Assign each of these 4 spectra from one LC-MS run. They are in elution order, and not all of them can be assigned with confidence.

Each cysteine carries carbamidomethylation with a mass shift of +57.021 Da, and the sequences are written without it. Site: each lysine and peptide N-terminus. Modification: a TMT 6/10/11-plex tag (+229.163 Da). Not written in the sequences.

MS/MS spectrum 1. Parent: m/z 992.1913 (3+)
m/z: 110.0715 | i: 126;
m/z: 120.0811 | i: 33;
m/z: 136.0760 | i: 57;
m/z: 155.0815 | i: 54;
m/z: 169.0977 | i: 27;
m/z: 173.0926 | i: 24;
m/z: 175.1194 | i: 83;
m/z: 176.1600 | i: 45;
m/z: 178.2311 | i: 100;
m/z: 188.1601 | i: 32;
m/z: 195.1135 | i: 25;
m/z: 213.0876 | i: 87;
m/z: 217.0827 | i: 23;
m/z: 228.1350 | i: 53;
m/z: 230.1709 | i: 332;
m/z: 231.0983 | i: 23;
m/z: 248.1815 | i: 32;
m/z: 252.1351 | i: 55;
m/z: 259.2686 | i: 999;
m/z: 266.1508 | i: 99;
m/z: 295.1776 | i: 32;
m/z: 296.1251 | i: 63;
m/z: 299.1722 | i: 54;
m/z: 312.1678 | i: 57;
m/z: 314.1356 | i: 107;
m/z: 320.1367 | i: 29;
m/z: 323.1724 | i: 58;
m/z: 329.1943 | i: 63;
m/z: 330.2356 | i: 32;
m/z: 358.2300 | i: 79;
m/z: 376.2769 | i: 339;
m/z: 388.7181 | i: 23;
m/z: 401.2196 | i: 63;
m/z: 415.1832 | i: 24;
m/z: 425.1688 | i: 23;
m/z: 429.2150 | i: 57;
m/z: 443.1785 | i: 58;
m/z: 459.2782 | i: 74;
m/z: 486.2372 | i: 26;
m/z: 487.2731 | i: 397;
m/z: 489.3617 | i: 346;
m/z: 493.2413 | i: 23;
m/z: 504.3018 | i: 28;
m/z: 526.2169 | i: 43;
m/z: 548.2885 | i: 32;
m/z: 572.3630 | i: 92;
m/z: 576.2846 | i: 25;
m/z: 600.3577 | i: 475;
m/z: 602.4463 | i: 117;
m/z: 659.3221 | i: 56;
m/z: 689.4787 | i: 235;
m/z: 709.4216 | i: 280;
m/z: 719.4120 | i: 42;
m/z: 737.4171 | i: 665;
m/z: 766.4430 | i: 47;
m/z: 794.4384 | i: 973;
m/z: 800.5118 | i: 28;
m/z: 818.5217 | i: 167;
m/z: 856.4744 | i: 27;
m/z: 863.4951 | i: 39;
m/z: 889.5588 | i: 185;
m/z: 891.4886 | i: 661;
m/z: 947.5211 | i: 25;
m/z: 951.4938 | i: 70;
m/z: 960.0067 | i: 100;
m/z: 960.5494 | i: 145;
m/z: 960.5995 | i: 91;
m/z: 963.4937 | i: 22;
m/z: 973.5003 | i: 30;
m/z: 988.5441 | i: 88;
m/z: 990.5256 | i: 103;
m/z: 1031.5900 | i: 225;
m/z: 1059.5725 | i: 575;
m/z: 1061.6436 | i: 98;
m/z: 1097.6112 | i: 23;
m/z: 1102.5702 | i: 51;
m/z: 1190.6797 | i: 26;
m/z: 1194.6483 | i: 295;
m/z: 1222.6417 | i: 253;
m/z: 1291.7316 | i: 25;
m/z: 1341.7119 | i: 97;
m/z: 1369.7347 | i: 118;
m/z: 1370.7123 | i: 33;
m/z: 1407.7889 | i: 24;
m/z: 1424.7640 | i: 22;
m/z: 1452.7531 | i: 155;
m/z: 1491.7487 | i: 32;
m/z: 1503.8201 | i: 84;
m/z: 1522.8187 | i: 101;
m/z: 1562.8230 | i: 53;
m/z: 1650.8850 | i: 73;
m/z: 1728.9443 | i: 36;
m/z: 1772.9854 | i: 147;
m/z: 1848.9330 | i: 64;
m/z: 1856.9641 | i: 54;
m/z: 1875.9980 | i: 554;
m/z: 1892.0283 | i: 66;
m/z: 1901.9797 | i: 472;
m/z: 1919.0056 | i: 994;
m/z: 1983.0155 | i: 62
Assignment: QELHGPPAYFTPDTETAAESILK isolated at M+1
Certainty: 99%
Bonds covered: 20 of 22; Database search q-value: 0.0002; Order not shown by the fragments: F10-T11, P12-D13
Fragment assignments: 110.0715 [Imm-H]; 120.0811 [Imm-F]; 136.0760 [Imm-Y]; 155.0815 [internal GP]; 169.0977 [internal PA]; 173.0926 [internal TA]; 195.1135 [internal PP]; 213.0876 [internal PD]; 217.0827 [internal DT]; 230.1709 [intact tag]; 231.0983 [internal TE]; 252.1351 [internal GPP]; 266.1508 [internal PPA]; 296.1251 [internal TPD-H2O]; 314.1356 [internal TPD]; 323.1724 [internal GPPA]; 330.2356 [a1]; 358.2300 [b1]; 376.2769 [y1]; 388.7181 [b5-H2O(2+)]; 415.1832 [internal TPDT]; 429.2150 [internal PPAY]; 443.1785 [internal PDTE]; 459.2782 [a2]; 487.2731 [b2]; 489.3617 [y2]; 572.3630 [a3]; 576.2846 [internal PPAYF]; 600.3577 [b3]; 602.4463 [y3]; 689.4787 [y4]; 709.4216 [a4]; 719.4120 [b4-H2O]; 737.4171 [b4]; 766.4430 [a5]; 794.4384 [b5]; 800.5118 [y5-H2O]; 818.5217 [y5]; 863.4951 [a6]; 889.5588 [y6]; 891.4886 [b6]; 960.5494 [a7]; 960.5995 [y7]; 988.5441 [b7]; 1031.5900 [a8]; 1059.5725 [b8]; 1061.6436 [y8]; 1190.6797 [y9]; 1194.6483 [a9]; 1222.6417 [b9]; 1291.7316 [y10]; 1452.7531 [b11-H2O]; 1503.8201 [y12]

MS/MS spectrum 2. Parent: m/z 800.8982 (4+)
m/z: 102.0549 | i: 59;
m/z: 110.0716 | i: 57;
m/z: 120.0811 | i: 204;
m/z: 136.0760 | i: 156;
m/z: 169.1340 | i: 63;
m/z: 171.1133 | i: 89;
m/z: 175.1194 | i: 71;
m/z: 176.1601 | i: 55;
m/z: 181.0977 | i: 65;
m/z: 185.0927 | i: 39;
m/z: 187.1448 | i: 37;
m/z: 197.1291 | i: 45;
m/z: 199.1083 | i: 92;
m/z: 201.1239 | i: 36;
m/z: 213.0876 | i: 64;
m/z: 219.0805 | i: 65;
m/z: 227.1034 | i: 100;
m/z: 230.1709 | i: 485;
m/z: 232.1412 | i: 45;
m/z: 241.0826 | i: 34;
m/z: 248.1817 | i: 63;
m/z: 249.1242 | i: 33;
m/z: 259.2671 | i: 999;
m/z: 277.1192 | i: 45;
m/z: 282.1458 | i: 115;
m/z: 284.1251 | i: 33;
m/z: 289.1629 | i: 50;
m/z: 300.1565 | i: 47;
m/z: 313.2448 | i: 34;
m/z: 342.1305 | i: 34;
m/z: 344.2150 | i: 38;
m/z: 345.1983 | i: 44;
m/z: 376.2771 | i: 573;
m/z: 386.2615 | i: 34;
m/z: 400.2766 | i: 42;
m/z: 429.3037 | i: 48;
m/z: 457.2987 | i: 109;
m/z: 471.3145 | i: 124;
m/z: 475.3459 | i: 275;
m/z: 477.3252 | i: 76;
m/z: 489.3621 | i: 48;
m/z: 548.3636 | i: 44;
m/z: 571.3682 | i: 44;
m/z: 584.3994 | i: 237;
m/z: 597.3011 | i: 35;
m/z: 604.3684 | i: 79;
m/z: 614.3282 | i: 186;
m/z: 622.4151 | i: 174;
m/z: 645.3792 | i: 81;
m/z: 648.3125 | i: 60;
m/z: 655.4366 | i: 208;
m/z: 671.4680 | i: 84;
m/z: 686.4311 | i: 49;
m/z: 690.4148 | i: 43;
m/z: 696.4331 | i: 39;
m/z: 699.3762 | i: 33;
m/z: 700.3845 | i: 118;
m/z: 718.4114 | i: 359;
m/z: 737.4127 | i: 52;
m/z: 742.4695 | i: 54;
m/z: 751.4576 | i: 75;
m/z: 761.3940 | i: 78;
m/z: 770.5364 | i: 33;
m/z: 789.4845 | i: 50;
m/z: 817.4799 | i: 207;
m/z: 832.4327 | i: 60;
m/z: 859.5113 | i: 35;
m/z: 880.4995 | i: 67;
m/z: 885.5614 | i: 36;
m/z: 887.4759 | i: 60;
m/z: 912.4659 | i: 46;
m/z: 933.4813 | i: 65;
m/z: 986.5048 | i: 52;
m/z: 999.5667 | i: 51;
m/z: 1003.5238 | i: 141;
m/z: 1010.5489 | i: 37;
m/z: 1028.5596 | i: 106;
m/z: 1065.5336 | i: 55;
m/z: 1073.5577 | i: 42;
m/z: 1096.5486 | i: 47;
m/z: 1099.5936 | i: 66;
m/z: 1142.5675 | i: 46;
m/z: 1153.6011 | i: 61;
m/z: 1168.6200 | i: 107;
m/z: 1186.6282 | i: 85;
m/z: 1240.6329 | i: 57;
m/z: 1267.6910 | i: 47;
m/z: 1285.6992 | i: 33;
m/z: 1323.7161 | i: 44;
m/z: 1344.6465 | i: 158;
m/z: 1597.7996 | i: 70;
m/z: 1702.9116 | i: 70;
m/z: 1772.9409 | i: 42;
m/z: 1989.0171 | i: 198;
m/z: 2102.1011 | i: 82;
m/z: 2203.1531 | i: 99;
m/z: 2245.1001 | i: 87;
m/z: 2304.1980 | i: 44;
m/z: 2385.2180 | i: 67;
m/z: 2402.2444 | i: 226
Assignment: NLFNVPETSSNLDINSEYTAFPVENR isolated at M+1
Certainty: 65%
Next best: NLFNVPETSSNLDIN[Deamidated]SEYTAFPVENR 10%; NLFNVPETSSN[Deamidated]LDINSEYTAFPVENR 10%
Either deamidation, or the instrument picked a heavier isotope.
Fragment assignments under the best match: 102.0549 [Imm-E]; 120.0811 [Imm-F]; 136.0760 [Imm-Y]; 175.1194 [y1]; 230.1709 [intact tag]; 289.1629 [y2]; 344.2150 [b1]; 429.3037 [a2]; 457.2987 [b2]; 597.3011 [y5-NH3]; 604.3684 [b3]; 614.3282 [y5]; 690.4148 [a4]; 718.4114 [b4]; 761.3940 [y6]; 789.4845 [a5]; 817.4799 [b5]; 832.4327 [y7]; 933.4813 [y8]; 1096.5486 [y9]

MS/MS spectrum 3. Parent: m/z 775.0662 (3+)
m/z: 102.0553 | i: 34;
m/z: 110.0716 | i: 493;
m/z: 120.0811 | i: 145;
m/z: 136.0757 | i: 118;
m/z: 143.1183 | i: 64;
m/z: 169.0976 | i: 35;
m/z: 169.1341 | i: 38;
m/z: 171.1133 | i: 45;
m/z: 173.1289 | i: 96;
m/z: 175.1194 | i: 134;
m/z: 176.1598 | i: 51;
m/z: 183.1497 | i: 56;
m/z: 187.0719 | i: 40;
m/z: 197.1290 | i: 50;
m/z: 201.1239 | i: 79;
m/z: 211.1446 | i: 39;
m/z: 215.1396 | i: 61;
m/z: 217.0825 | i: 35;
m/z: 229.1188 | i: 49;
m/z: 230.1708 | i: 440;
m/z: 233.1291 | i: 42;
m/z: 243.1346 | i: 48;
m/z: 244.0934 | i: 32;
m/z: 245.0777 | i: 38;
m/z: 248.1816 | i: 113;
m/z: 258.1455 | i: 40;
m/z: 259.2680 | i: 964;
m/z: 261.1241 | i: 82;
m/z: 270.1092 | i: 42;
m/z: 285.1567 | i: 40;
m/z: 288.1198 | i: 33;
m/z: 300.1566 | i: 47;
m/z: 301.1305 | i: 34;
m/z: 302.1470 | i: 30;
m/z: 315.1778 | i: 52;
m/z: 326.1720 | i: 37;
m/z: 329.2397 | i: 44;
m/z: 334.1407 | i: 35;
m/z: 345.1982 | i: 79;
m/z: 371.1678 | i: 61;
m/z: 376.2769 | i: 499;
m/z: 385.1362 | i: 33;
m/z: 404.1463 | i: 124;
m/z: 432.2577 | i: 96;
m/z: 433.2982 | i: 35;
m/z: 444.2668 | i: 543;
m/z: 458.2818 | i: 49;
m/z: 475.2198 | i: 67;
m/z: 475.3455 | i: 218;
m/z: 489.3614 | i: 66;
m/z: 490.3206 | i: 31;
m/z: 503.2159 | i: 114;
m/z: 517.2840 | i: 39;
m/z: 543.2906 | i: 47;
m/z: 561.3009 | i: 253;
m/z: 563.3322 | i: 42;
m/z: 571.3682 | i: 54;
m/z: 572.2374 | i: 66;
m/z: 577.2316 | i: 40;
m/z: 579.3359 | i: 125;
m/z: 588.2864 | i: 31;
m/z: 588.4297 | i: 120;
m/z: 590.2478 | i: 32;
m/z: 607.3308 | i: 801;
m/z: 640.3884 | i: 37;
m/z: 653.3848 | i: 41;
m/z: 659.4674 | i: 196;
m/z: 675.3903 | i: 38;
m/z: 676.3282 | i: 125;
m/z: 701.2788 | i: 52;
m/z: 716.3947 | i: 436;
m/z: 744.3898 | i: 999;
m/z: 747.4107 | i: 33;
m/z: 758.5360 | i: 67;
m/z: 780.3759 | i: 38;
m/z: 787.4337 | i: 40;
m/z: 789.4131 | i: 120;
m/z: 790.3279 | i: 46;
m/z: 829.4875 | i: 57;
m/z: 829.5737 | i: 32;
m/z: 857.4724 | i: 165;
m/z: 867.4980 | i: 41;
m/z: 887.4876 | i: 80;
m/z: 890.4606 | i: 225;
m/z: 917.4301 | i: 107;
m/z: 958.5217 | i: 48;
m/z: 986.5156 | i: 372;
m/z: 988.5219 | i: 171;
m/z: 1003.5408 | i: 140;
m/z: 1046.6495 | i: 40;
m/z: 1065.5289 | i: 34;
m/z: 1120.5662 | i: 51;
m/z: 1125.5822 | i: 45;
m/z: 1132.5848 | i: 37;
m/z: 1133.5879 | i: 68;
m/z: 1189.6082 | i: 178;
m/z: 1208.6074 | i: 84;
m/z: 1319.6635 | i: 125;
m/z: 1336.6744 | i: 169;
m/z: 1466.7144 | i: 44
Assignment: VDYHLEFGELTIDELSGR isolated at M+1
Certainty: 99%
Bonds covered: 15 of 17; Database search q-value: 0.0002; Order not shown by the fragments: L15-G17
Fragment assignments: 102.0553 [Imm-E]; 110.0716 [Imm-H]; 120.0811 [Imm-F]; 136.0757 [Imm-Y]; 173.1289 [internal LS-CO]; 175.1194 [y1]; 187.0719 [internal GE]; 197.1290 [internal LT-H2O]; 201.1239 [internal LS]; 215.1396 [internal LT]; 217.0825 [internal DE-CO]; 229.1188 [internal ID]; 230.1708 [intact tag]; 243.1346 [internal LE]; 245.0777 [internal DE]; 258.1455 [internal LSG]; 300.1566 [internal GEL]; 301.1305 [internal YH]; 302.1470 [y3-NH3]; 329.2397 [b1]; 334.1407 [internal EFG]; 432.2577 [y4]; 444.2668 [b2]; 543.2906 [y5-H2O]; 561.3009 [y5]; 579.3359 [a3]; 607.3308 [b3]; 676.3282 [y6]; 716.3947 [a4]; 744.3898 [b4]; 789.4131 [y7]; 857.4724 [b5]; 890.4606 [y8]; 958.5217 [a6]; 986.5156 [b6]; 1003.5408 [y9]; 1065.5289 [b17-H2O(2+)]; 1132.5848 [y10]; 1133.5879 [b7]; 1189.6082 [y11]; 1336.6744 [y12]

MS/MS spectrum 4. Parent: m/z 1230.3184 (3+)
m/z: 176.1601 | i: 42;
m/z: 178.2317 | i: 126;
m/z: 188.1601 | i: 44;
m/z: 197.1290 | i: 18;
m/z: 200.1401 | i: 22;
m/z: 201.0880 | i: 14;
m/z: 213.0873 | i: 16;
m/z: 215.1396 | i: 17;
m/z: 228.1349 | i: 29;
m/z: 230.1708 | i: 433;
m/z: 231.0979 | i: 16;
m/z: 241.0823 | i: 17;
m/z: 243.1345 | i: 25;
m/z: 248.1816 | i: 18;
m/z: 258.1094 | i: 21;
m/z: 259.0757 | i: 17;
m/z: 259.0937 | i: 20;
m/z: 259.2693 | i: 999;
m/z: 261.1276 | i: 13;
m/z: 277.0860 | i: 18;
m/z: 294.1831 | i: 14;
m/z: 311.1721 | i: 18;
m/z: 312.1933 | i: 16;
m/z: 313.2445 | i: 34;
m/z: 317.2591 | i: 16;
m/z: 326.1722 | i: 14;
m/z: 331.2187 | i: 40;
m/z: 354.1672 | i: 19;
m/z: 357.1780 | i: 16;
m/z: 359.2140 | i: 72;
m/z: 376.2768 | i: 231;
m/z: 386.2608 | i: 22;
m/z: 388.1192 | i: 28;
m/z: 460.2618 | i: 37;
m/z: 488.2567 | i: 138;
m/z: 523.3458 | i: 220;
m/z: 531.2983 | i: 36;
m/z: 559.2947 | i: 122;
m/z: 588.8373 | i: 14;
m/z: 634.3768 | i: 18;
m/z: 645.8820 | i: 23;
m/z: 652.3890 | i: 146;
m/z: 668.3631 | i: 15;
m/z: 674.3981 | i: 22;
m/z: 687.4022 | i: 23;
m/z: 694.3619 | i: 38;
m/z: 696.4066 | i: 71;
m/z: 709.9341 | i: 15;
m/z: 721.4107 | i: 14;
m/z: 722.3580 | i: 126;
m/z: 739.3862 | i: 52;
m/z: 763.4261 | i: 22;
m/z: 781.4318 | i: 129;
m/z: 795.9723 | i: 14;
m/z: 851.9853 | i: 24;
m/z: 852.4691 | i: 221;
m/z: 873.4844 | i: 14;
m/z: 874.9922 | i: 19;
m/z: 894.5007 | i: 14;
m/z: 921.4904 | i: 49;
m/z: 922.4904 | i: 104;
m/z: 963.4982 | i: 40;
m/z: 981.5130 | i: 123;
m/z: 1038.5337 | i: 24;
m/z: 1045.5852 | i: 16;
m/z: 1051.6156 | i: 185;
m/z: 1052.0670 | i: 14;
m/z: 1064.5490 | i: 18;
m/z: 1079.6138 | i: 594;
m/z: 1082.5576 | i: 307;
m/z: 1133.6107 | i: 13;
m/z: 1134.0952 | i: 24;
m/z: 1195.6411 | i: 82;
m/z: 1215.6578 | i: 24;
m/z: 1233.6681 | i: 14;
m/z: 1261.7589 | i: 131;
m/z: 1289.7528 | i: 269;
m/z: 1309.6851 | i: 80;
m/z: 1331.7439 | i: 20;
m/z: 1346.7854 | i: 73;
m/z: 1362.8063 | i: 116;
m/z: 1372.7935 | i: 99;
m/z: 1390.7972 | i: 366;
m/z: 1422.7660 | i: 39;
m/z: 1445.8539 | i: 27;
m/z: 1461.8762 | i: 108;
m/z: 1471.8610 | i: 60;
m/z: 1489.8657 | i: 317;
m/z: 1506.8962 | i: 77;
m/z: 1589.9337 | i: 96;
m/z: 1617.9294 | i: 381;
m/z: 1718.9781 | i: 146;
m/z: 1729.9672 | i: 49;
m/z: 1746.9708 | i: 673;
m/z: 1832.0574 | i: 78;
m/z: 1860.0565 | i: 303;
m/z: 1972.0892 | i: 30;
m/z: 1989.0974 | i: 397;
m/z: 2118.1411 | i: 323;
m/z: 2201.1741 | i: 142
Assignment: EEAYKPLTVQELEEM[Oxidation]LNITEAEEFK isolated at M+2
Certainty: 99%
Bonds covered: 24 of 24; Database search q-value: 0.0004; Order not shown by the fragments: none
Fragment assignments: 197.1290 [internal LT-H2O]; 200.1401 [internal VQ-CO]; 201.0880 [internal EA]; 213.0873 [internal TE-H2O]; 215.1396 [internal LT]; 228.1349 [internal VQ]; 230.1708 [intact tag]; 231.0979 [internal TE]; 241.0823 [internal EE-H2O]; 243.1345 [internal EL]; 258.1094 [internal QE]; 259.0757 [internal EM[Oxidation]-H2O]; 259.0937 [internal EE]; 261.1276 [internal M[Oxidation]L]; 277.0860 [internal EM[Oxidation]]; 294.1831 [internal PLT-H2O]; 312.1933 [internal PLT]; 331.2187 [a1]; 357.1780 [internal VQE]; 359.2140 [b1]; 376.2768 [y1]; 460.2618 [a2]; 488.2567 [b2]; 523.3458 [y2]; 531.2983 [a3]; 559.2947 [b3]; 588.8373 [b6(2+)]; 634.3768 [y3-H2O]; 652.3890 [y3]; 668.3631 [internal PLTVQE]; 694.3619 [a4]; 721.4107 [internal EAYK]; 722.3580 [b4]; 763.4261 [y4-H2O]; 781.4318 [y4]; 852.4691 [y5]; 963.4982 [y6-H2O]; 981.5130 [y6]; 1051.6156 [a5]; 1064.5490 [y7-H2O]; 1079.6138 [b5]; 1082.5576 [y7]; 1195.6411 [y8]; 1261.7589 [a7]; 1289.7528 [b7]; 1309.6851 [y9]; 1362.8063 [a8]; 1372.7935 [b8-H2O]; 1390.7972 [b8]; 1422.7660 [y10]; 1461.8762 [a9]; 1471.8610 [b9-H2O]; 1489.8657 [b9]; 1589.9337 [a10]; 1617.9294 [b10]; 1718.9781 [a11]; 1746.9708 [b11]; 1832.0574 [a12]; 1860.0565 [b12]; 1972.0892 [b13-NH3]; 1989.0974 [b13]; 2118.1411 [b14]; 2201.1741 [b15-CH4SO]

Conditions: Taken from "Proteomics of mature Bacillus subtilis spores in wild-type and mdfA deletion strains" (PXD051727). The sample was obtained from Bacillus subtilis PY79. Experimental condition: strain: PY79; material: mature spores; extract: high pH reversed-phase peptide fraction; fraction: 3. Digestion: trypsin. The peptides were measured on Orbitrap Fusion.